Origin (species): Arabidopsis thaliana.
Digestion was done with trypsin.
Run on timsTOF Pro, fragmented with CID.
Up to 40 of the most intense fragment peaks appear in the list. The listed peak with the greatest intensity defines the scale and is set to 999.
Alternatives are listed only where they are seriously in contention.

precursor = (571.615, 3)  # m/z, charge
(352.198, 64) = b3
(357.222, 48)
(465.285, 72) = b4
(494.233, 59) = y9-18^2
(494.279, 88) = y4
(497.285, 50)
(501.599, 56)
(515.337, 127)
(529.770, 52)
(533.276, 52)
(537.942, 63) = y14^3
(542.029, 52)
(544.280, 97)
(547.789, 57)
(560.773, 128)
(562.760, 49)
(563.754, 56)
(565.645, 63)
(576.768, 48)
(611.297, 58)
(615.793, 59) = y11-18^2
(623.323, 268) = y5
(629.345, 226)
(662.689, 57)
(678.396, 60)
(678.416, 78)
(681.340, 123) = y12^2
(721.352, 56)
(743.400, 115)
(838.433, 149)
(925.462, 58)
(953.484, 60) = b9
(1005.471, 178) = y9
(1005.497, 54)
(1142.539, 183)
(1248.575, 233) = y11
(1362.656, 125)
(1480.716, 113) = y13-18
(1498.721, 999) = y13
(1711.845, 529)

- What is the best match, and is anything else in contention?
  - TIHIQDSTGHEFATR (99%)